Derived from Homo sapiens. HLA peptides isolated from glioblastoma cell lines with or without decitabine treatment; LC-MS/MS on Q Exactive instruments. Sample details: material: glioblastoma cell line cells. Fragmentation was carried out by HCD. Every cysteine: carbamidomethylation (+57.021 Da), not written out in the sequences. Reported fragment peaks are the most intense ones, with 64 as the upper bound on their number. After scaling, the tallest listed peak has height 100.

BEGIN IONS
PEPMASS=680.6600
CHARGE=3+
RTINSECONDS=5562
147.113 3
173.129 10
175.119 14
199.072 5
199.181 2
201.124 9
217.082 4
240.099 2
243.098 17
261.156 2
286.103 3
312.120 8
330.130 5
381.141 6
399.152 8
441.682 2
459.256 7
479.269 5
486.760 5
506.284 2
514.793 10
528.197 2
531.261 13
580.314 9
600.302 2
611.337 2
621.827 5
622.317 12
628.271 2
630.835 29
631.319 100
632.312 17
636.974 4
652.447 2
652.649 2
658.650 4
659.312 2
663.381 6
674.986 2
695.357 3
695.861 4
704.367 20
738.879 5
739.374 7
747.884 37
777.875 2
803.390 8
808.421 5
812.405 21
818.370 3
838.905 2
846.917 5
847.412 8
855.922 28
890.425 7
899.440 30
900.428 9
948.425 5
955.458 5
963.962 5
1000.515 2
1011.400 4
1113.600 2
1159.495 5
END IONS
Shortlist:
1. [Acetyl]-AESSESFTMASSPAQRRR | 99%
Molecular formula: C82H134N28O31S | Theoretical neutral mass: 2038.9491 Da | Precursor error: +4.5 ppm | Intensity explained: 55% | Cleavages seen: 11 of 17 | Protein: DNA replication licensing factor MCM2 (MCM2, P49736) | Residues: 2-19 | Protein's organism: Homo sapiens | Precursor neutral mass: 2038.958 Da | Residues whose order the peaks leave open: S11-R17
Marked peaks: 175.119 y1, 199.072 int(ES-H2O), 217.082 int(ES), 243.098 b2, 312.120 b3-H2O, 330.130 b3, 399.152 b4-H2O, 479.269 y8 2+, 514.793 y9 2+, 528.197 b5-H2O, 580.314 y10 2+, 621.827 y11-H2O 2+, 622.317 y11-NH3 2+, 630.835 y11 2+, 674.986 precursor-NH3 3+, 695.357 y12-H2O 2+, 695.861 y12-NH3 2+, 704.367 y12 2+, 738.879 y13-H2O 2+, 739.374 y13-NH3 2+, 747.884 y13 2+, 812.405 y14 2+, 846.917 y15-H2O 2+, 847.412 y15-NH3 2+, 855.922 y15 2+, 890.425 y16-H2O 2+, 899.440 y16 2+, 963.962 y17 2+